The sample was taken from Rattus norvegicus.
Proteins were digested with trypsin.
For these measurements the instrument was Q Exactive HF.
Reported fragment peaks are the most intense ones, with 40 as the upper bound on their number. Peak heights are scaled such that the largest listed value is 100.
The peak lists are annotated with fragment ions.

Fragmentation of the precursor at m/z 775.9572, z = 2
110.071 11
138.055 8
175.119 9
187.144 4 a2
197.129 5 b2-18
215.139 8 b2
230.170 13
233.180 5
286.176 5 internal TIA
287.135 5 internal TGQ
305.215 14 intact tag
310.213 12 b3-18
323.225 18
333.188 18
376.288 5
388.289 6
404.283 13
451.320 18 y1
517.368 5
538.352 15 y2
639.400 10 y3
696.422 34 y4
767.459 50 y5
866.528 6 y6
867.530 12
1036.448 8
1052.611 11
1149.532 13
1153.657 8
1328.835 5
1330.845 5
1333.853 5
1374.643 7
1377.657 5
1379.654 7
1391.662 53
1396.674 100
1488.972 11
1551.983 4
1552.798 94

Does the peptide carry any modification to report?
Yes. Modification(s): a TMTpro tag on K13.

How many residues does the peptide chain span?
13 residues.

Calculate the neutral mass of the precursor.
1549.900 Da = 2 × (m/z − 1.00728).

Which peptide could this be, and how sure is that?
ITIATGQVAGTSK[TMTpro], 99%

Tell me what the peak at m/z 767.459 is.
Peak m/z 767.459 -> y5: the last 5 residues (AGTSK), charge 1+.

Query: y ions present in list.
y1, y2, y3, y4, y5 and y6.

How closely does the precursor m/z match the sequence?
Since the calculated m/z is 775.9573, the error works out to -0.1 ppm.

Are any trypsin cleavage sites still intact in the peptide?
Zero.